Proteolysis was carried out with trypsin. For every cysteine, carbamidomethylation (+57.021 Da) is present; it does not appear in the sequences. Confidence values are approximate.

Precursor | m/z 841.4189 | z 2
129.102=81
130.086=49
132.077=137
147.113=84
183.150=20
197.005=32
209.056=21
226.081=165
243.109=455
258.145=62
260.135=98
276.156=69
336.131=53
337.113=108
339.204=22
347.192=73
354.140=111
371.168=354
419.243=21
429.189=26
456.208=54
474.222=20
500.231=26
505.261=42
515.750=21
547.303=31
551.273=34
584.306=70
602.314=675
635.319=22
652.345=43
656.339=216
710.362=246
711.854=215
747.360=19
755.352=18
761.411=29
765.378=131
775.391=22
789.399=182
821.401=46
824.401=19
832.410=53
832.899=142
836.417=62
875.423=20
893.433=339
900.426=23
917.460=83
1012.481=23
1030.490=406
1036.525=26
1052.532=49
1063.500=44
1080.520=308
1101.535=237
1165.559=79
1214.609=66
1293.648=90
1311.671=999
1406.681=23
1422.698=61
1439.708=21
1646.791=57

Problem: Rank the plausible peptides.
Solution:
- NQQPIAHGAYPGTAEK - 99%

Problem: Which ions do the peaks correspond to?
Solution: [(129.102, "y1-H2O"), (130.086, "y1-NH3"), (147.113, "y1"), (226.081, "b2-NH3"), (243.109, "b2"), (258.145, "y2-H2O"), (276.156, "y2"), (339.204, "internal-QPI"), (347.192, "y3"), (354.140, "b3-NH3"), (371.168, "b3"), (419.243, "internal-PIAH"), (429.189, "internal-HGAY"), (456.208, "internal-PGTAE"), (505.261, "y5"), (515.750, "y10++"), (547.303, "internal-PIAHGA"), (551.273, "y11++"), (584.306, "y6-H2O"), (602.314, "y6"), (635.319, "b6-NH3"), (652.345, "b6"), (656.339, "y13++"), (711.854, "y14-NH3++"), (747.360, "y7-H2O"), (765.378, "y7"), (775.391, "y15-H2O++"), (789.399, "b7"), (832.410, "precursor-H2O++"), (832.899, "precursor-NH3++"), (836.417, "y8"), (875.423, "y9-H2O"), (893.433, "y9"), (900.426, "b9-NH3"), (917.460, "b9"), (1012.481, "y10-H2O"), (1030.490, "y10"), (1052.532, "a10"), (1063.500, "b10-NH3"), (1080.520, "b10"), (1101.535, "y11"), (1214.609, "y12"), (1293.648, "y13-H2O"), (1311.671, "y13"), (1406.681, "b14"), (1422.698, "y14-NH3")]

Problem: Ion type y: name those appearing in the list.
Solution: y1, y2, y3, y5, y6, y7, y8, y9, y10, y11, y12 and y13.

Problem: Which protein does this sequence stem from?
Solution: RRM domain-containing protein (SMACR_00702, A0A8S8ZWS9), residues 264 to 279.